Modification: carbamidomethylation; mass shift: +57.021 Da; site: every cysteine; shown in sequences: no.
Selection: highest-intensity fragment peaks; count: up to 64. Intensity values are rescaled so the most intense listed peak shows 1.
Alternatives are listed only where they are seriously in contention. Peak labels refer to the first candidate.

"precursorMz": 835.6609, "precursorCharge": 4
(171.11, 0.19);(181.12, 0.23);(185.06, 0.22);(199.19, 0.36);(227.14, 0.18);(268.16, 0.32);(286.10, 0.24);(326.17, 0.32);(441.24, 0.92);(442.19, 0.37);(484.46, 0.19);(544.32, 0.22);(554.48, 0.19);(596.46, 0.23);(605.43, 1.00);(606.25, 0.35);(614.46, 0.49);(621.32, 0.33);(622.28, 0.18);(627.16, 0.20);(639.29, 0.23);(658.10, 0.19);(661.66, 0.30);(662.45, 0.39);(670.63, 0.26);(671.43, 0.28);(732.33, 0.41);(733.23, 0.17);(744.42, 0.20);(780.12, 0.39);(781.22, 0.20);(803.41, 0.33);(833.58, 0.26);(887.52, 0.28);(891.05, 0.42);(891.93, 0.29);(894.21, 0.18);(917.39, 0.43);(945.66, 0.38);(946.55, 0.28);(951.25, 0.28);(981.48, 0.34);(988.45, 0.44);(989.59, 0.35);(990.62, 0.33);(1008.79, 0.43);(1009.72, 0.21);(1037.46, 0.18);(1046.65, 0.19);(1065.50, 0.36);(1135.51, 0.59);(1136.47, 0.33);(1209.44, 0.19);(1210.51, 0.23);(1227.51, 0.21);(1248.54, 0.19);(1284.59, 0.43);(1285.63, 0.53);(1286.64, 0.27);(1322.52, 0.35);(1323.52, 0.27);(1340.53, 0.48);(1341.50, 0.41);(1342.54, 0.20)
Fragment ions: {"227.14": "b2-NH3", "441.24": "b7²⁺", "544.32": "y4", "614.46": "b11²⁺", "732.33": "y6", "733.23": "y6 13C", "744.42": "b6", "803.41": "y7", "833.58": "b15²⁺", "891.05": "b16²⁺", "917.39": "y8", "988.45": "y9", "989.59": "y9 13C", "1037.46": "b9-H2O or b19-H2O²⁺", "1046.65": "b19²⁺", "1135.51": "y10", "1136.47": "y10 13C", "1209.44": "b11-H2O", "1210.51": "b11-NH3", "1227.51": "b11", "1248.54": "y11", "1340.53": "b12", "1341.50": "b12 13C"}
ID: NEHTYVHSSATIPLDDPTLLFANAGMNQFK(+8.01), 99%
Calculated mass: 3338.6121 Da
Error: +0.7 ppm
Share of listed intensity explained: 38%
Bond coverage: 13 of 29
Protein's organism: Homo sapiens
Neutral mass: 3338.614 Da
Stretches of unproven order: N1-V6, S8-T11, P13-D15, P17-L19, G25-M26, N27-K30

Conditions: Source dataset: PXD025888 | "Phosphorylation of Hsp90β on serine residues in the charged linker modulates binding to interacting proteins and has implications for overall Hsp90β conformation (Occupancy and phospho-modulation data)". Source organism: Homo sapiens. The spectra were recorded on Orbitrap Fusion. Low-resolution MS/MS; allow 0.5 m/z on fragment masses.